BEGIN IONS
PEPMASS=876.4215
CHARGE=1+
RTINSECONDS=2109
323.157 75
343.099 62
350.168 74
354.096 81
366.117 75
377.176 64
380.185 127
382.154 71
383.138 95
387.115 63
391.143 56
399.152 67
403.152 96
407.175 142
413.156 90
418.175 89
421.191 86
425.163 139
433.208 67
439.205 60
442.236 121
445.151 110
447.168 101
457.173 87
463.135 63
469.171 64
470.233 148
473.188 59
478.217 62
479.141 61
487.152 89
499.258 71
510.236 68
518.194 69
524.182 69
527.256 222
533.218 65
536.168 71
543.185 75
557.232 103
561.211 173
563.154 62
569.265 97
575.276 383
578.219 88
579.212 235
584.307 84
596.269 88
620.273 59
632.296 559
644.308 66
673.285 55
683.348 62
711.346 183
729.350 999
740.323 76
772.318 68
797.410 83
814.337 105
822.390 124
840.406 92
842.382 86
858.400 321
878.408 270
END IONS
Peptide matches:
* FPGPAGPSF, probability 0.99
Modifications: none
Molecular formula: C43H57N9O11
Error: -4.0 ppm
Intensity explained: 42%
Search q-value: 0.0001
Protein match: Deoxyribonuclease-2-alpha (DNASE2, O00115)
Position in protein: 281-289
Organism: Homo sapiens
Annotation: [(350.168, "y3"), (380.185, "int. PGPAG"), (442.236, "a5"), (470.233, "b5"), (499.258, "a6"), (527.256, "b6"), (575.276, "y6"), (632.296, "y7"), (683.348, "a8"), (711.346, "b8"), (729.350, "y8"), (858.400, "precursor-H2O")]

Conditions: The sample analysed here came from Homo sapiens. Recorded for this sample: material: pleural effusion cells; clinical group: epithelioid malignant pleural mesothelioma; extract: HLA class I peptides (W6/32 immunoprecipitation). No digest: the peptides were measured without adding a protease. Acquisition was done on Bruker Daltonics timsTOF series.